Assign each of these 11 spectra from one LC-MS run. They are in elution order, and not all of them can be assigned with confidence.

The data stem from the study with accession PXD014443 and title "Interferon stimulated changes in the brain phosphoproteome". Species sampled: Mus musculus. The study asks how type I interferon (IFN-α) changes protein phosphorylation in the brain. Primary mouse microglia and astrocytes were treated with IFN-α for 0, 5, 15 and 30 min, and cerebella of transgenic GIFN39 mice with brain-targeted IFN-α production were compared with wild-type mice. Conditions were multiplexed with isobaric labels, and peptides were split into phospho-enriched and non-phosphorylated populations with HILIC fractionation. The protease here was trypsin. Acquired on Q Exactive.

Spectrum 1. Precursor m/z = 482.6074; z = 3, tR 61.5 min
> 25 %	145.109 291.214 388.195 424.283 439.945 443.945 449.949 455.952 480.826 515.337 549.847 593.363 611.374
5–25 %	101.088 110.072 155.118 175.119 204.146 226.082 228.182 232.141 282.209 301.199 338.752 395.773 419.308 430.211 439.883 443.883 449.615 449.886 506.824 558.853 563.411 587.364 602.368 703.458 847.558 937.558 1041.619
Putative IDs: {"(+144.10)-SSS(+79.97)LGNLK(+144.10)K(+144.10)": "65%", "(+144.10)-SS(+79.97)SLGNLK(+144.10)K(+144.10)": "35%"}
Annotation (top candidate): intact tag 145.109, a1 204.146, b1 232.141, y2^2 282.209, y1 291.214, y3^2 338.752, b3-98 388.195, y4^2 395.773, y5^2 424.283, precursor-98^3 449.949, y6^2 480.826, y7-98^2 515.337, y8-98^2 558.853, y2 563.411, y5 847.558

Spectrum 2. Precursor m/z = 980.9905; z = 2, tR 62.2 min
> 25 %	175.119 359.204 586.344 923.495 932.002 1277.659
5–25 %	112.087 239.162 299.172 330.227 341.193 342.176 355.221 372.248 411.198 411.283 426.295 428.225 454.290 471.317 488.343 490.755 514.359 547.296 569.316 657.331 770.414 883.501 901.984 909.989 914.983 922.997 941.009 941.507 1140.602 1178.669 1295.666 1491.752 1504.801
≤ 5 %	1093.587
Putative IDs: {"(+144.10)-ARVDHGAEIITQS(+79.97)PSR": "99%"}
Mods: an iTRAQ 4-plex tag on the N-terminus and phosphorylation on S13
Error: +0.8 ppm
Bonds covered: 7 of 15
Annotation: immonium R-17 112.087, y1 175.119, y3-18 341.193, y3-17 342.176, b2-17 355.221, y3 359.204, b2 372.248, y4-98 428.225, b3-17 454.290, b3 471.317, b8^2 490.755, b9^2 547.296, b4-17 569.316, b4 586.344, y6-98 657.331, y7-98 770.414, y8-98 883.501, precursor-98^2 932.002, b9 1093.587, y11-98 1140.602, y12-98 1277.659, y14-98 1491.752, b13-98 1504.801

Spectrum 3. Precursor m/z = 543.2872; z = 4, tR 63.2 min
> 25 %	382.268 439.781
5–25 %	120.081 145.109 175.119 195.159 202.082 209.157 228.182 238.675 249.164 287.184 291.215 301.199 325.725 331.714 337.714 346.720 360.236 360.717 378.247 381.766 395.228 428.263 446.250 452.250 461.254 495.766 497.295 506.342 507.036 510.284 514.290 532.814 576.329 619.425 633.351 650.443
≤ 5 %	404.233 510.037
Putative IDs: {"(+144.10)-K(+144.10)SS(+79.97)FSNSADDIK(+144.10)SK(+144.10)": "70%", "(+144.10)-K(+144.10)S(+79.97)SFSNSADDIK(+144.10)SK(+144.10)": "30%"}
Annotation (top candidate): immonium F 120.081, intact tag 145.109, int. SN 202.082, b1^2 209.157, b3-98^2 287.184, y1 291.215, y3^2 325.725, y2-18 360.236, b4-98^2 360.717, y2 378.247, y4^2 382.268, b5-98^2 404.233, y5^2 439.781, b6-98^2 461.254, y6^2 497.295, y7^2 532.814, y8^2 576.329, y9^2 633.351, y3 650.443

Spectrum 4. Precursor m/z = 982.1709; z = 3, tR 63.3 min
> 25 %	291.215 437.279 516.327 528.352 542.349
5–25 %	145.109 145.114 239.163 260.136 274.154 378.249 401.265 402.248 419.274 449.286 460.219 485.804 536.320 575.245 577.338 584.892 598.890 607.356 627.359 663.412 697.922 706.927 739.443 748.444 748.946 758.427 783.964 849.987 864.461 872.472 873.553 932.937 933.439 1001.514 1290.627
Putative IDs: {"(+144.10)-DK(+144.10)K(+144.10)S(+79.97)PLIESTANM(+15.99)ENNQPQK(+144.10)": "99%"}
Mods: an iTRAQ 4-plex tag on the N-terminus, an iTRAQ 4-plex tag on K2, an iTRAQ 4-plex tag on K3, phosphorylation on S4, oxidation on M13 and an iTRAQ 4-plex tag on K20
Error: +1.7 ppm
Bonds covered: 7 of 19
Annotation: intact tag 145.109, b1 260.136, y1 291.215, y2-18 401.265, y2-17 402.248, y2 419.274, b4-98^2 437.279, b5-98^2 485.804, y3 516.327, b6-98^2 542.349, b7-98^2 598.890, y4-17 627.359, b8-98^2 663.412, b9-98^2 706.927, y5 758.427, b12-98^2 849.987, y6 872.472, b4-98 873.553, y7 1001.514

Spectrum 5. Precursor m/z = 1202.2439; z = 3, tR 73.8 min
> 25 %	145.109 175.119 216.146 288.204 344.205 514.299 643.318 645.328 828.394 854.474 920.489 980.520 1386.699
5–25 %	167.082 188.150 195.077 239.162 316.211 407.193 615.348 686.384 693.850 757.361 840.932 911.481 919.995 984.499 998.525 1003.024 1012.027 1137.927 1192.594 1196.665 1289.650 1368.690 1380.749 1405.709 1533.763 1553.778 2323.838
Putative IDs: {"(+144.10)-AQPSDNAPEK(+144.10)GNK(+144.10)S(+79.97)PSPPPDGS(+79.97)PAATPEIR": "80%", "(+144.10)-AQPSDNAPEK(+144.10)GNK(+144.10)SPS(+79.97)PPPDGS(+79.97)PAATPEIR": "20%"}
Annotation (top candidate): intact tag 145.109, y1 175.119, a1 188.150, b1 216.146, y2 288.204, a2 316.211, b2 344.205, int. PPPD 407.193, y4 514.299, y5 615.348, b5 643.318, y13-98^2 645.328, y6 686.384, y14-98^2 693.850, b6 757.361, b7 828.394, y8 854.474, b14-98^2 919.995, b14-98^2 M+1 920.489, y10-98 980.520, b16-98^2 1012.027, y12-98 1192.594, y13-98 1289.650, y14-98 1386.699

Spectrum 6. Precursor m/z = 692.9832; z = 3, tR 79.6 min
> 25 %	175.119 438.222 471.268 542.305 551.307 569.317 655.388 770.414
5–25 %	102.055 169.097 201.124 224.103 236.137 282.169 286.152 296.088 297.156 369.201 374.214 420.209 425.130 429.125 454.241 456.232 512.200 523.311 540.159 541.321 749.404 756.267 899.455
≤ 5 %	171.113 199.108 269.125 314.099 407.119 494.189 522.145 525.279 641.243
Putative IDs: {"(+144.10)-HSSLPTES(+79.97)DEDIAPAQR": "60%", "(+144.10)-HSSLPT(+79.97)ESDEDIAPAQR": "35%"}
Annotation (top candidate): immonium E 102.055, int. AP 169.097, int. PT-28 171.113, y1 175.119, int. PT 199.108, int. SL 201.124, y4^2 236.137, b1 282.169, y2-17 286.152, int. PAQ 297.156, b2 369.201, y3 374.214, b3-18 438.222, y4-17 454.241, b3 456.232, y4 471.268, y5-17 525.279, a4 541.321, y5 542.305, b4-18 551.307, b4 569.317, y6 655.388, b6-18 749.404, y7 770.414, y8 899.455

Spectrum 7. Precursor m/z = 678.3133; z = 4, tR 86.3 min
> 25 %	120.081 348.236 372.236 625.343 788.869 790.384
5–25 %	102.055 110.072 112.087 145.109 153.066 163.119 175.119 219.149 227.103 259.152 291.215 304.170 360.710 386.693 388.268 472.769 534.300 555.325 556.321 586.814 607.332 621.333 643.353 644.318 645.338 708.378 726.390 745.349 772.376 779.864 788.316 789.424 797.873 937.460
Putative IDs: {"(+144.10)-NLPSSM(+15.99)FVSSDDASRS(+79.97)PASGEGK(+144.10)": "80%", "(+144.10)-NLPSSM(+15.99)FVSSDDAS(+79.97)RSPASGEGK(+144.10)": "20%"}
Annotation (top candidate): immonium E 102.055, immonium R-17 112.087, immonium F 120.081, intact tag 145.109, b1 259.152, y1 291.215, y2 348.236, b2 372.236, y4 534.300, b4 556.321, y11-98^2 586.814, y5 621.333, b5-18 625.343, b5 643.353, y12-98^2 644.318, b6-64 726.390, y14-98^2 745.349, b6-18 772.376, y15-98^2 788.869, y7 789.424, b6 790.384, b7 937.460

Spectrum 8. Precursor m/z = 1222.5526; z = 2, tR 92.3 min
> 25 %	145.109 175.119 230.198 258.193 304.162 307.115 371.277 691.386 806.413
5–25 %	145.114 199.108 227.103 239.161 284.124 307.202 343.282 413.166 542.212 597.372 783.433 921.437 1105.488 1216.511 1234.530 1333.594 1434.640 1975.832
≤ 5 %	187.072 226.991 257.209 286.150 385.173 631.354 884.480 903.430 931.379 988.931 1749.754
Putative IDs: {"(+144.10)-LLPEGEETVES(+79.97)DDDK(+144.10)DER": "98%"}
Mods: an iTRAQ 4-plex tag on the N-terminus, phosphorylation on S11 and an iTRAQ 4-plex tag on K15
Error: +1.0 ppm
Bonds covered: 9 of 17
Annotation: intact tag 145.109, y1 175.119, int. EG 187.072, int. PE-28 199.108, int. PE 227.103, a1 230.198, b1 258.193, int. PEG 284.124, y2-18 286.150, y2 304.162, a2 343.282, b2 371.277, int. PEGE 413.166, int. PEGEE 542.212, b4 597.372, y4 691.386, b6 783.433, y5 806.413, y6-18 903.430, y6 921.437, y8-98 1105.488, y9-98 1234.530, y10-98 1333.594, y11-98 1434.640, y14-98 1749.754, y16-98 1975.832

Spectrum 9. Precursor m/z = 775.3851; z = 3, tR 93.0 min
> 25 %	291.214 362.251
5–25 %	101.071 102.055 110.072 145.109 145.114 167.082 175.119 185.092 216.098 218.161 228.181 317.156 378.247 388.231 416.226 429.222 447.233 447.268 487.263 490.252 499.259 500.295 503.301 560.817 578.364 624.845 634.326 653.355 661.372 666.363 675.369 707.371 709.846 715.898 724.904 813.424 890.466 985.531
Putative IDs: {"(+144.10)-TNSPSIS(+79.97)PSMLSNAEHK(+144.10)R": "35%", "(+144.10)-TNSPS(+79.97)ISPSMLSNAEHK(+144.10)R": "20%"}
Annotation (top candidate): immonium E 102.055, immonium H 110.072, intact tag 145.109, y1 175.119, a1 218.161, b3-18 429.222, b3 447.233, y11^2 707.371, b7-98 813.424, y15-98^2 890.466, y7 985.531

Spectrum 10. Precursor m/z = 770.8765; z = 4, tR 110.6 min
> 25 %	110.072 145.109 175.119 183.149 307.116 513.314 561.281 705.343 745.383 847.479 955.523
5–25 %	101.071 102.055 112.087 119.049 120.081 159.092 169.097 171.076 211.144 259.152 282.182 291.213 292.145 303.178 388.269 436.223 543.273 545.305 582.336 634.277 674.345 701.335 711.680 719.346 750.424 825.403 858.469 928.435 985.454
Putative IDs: {"(+144.10)-M(+15.99)APTPIPTRSPSDSSTAST(+79.97)PIAEQIER": "30%", "(+144.10)-M(+15.99)APTPIPTRS(+79.97)PSDSSTASTPIAEQIER": "20%", "(+144.10)-M(+15.99)APTPIPTRSPSDSSTAS(+79.97)TPIAEQIER": "10%", "(+144.10)-M(+15.99)APTPIPTRSPSDSS(+79.97)TASTPIAEQIER": "5%"}
Annotation (top candidate): immonium Q 101.071, immonium E 102.055, immonium R-17 112.087, intact tag 145.109, y1 175.119, int. PIA 282.182, b1 292.145, b4-18 543.273, y4 545.305, b4 561.281, y5 674.345, y6 745.383, y7 858.469, y8 955.523

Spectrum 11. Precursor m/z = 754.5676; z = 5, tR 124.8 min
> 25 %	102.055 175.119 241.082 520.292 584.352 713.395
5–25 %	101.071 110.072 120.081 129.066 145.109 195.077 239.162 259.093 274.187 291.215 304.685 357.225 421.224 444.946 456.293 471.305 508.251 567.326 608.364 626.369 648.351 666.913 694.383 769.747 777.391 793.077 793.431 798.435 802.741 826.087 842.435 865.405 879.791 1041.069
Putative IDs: {"(+144.10)-IVNHLEK(+144.10)ESQEFLRS(+79.97)PEAEEEEEQVM(+15.99)VR": "85%"}
Mods: an iTRAQ 4-plex tag on the N-terminus, an iTRAQ 4-plex tag on K7, phosphorylation on S15 and oxidation on M26
Error: +1.6 ppm
Bonds covered: 11 of 27
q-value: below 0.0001
Annotation: immonium Q 101.071, immonium E 102.055, immonium H 110.072, immonium F 120.081, intact tag 145.109, y1 175.119, y2 274.187, b4^2 304.685, y3-64 357.225, y3 421.224, y4-64 456.293, b3 471.305, y4 520.292, y5-64 584.352, b4 608.364, b8^2 626.369, y5 648.351, y6-64 713.395, y6 777.391, b11^2 798.435, b18^3 826.087, y7-64 842.435, b15-98^2 1041.069